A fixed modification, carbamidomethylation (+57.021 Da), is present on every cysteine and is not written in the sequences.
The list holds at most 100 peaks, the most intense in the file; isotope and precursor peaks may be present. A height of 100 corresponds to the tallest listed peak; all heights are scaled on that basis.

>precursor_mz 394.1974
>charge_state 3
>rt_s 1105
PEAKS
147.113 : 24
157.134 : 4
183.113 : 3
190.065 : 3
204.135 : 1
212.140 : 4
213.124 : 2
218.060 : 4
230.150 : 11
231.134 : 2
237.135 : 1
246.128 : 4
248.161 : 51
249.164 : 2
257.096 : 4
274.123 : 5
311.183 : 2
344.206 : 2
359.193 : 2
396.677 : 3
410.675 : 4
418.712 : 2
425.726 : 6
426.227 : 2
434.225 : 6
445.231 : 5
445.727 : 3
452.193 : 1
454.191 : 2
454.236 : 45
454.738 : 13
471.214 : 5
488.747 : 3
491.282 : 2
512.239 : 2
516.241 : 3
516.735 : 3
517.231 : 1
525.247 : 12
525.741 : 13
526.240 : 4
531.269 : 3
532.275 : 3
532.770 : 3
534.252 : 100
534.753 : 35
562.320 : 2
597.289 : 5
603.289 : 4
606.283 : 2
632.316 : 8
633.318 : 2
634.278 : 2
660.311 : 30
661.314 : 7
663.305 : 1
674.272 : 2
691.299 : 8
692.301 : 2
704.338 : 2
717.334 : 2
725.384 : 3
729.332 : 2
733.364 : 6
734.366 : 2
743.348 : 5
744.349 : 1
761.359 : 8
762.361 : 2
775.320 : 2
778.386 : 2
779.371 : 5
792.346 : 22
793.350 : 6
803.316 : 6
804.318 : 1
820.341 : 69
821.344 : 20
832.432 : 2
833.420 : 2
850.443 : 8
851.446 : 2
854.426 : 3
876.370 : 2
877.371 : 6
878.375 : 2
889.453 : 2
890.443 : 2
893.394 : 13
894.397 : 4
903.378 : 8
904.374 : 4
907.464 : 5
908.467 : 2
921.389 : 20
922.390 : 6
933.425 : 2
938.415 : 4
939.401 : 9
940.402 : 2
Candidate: ICGPRYGETK, near certain
Modified residues: only the fixed ones | Monoisotopic mass: 1179.5706 Da | Explained intensity: 51% | Backbone bonds with an ion: 7 of 9 | Organism: Homo sapiens | Precursor neutral mass: 1179.570 Da | Residues whose order the peaks leave open: P4-R5, G7-E8
Ions assigned:
| m/z | ion |
|---|---|
| 534.252 | y9^2 |
| 248.161 | y2 |
| 454.236 | y8^2 |
| 534.753 | y9^2 M+1 |
| 147.113 | y1 |
| 525.741 | y9-NH3^2 |
| 454.738 | y8^2 M+1 |
| 525.247 | y9-H2O^2 |
| 230.150 | y2-H2O |
| 850.443 | y7 |
| 425.726 | y7^2 |
| 434.225 | y4 |
| 907.464 | y8 |
| 597.289 | y5 |
| 445.231 | y8-H2O^2 |
| 471.214 | internal-CGPR |
| 274.123 | b2 |
| 218.060 | internal-CG |
| 246.128 | a2 |
| 603.289 | internal-PRYGE |
| 526.240 | y9-NH3^2 M+1 |
| 190.065 | internal-CG-CO |
| 311.183 | internal-GPR |
| 851.446 | y7 M+1 |
| 249.164 | y2 M+1 |
| 359.193 | y3-H2O |
| 832.432 | y7-H2O |
| 231.134 | y2-NH3 |
| 426.227 | y7^2 M+1 |
| 833.420 | y7-NH3 |
| 908.467 | y8 M+1 |
| 933.425 | b8 |
| 704.338 | internal-PRYGET |
| 890.443 | y8-NH3 |
| 889.453 | y8-H2O |

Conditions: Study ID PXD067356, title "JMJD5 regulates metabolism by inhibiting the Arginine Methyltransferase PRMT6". Organisms in this study: Homo sapiens and Mus musculus. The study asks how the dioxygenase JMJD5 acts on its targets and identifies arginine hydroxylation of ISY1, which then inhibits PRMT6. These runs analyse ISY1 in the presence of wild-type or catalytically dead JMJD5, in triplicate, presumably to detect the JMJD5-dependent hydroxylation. PAC digest on HILIC beads (KingFisher) with trypsin; nanoLC on 25 cm Aurora C18 column, 70 min gradient; Orbitrap Fusion Lumos, DIA mode (45 windows). Experimental condition: genotype: JMJD5 wild type. Proteolytic enzyme: trypsin. Spectra were acquired by HCD fragmentation; the instrument was Orbitrap Fusion Lumos.